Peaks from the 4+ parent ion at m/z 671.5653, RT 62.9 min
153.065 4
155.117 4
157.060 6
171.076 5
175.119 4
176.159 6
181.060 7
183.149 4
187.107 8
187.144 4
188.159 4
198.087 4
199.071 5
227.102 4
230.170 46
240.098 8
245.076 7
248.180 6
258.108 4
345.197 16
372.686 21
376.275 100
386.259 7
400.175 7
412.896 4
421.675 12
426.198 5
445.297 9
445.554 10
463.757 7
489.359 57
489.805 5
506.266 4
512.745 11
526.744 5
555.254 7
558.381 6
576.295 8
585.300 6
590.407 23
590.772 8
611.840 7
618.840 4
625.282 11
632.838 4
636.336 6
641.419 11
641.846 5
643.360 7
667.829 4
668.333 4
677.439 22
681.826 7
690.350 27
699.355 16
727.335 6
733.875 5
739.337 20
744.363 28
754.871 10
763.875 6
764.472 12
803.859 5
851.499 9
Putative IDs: {"[TMT6plex]-DC[Carbamidomethyl]RT[Phospho]PLGAS[Phospho]LDEQSSSTLK[TMT6plex]": "probable", "[TMT6plex]-DC[Carbamidomethyl]RT[Phospho]PLGASLDEQS[Phospho]SSTLK[TMT6plex]": "unlikely"}
The peaks do not settle the modification site.
Mods: a TMT 6/10/11-plex tag on the N-terminus, carbamidomethylation on C2, phosphorylation on T4, phosphorylation on S9 and a TMT 6/10/11-plex tag on K19
Chemical formula: C99[13C]8H183N27[15N]2O44P2S
Precursor mass error: -2.2 ppm
Intensity explained: 61%
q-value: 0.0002
Source protein: Protein ITPRID2 (ITPRID2, P28290)
Explained peaks (first sequence):
230.170 cleaved tag
240.098 int. EQ-H2O
245.076 int. DE
258.108 int. EQ
345.197 b1
372.686 b4-H3PO4(2+)
376.275 y1
421.675 b4(2+)
489.359 y2
506.266 b7-H3PO4(2+)
526.744 b6(2+)
555.254 b7(2+)
590.407 y3
590.772 b8(2+)
625.282 b9-H3PO4(2+)
677.439 y4
681.826 b10-H3PO4(2+)
739.337 b11-H3PO4(2+)
744.363 b4-H3PO4
764.472 y5
803.859 b12-H3PO4(2+)
851.499 y6

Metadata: Organism of origin: Homo sapiens. Sample details: strain: KKU-213; material: biliary tract cancer cells; extract: IMAC phosphopeptide enrichment. The digestion used trypsin. Mass spectrometer: Q Exactive.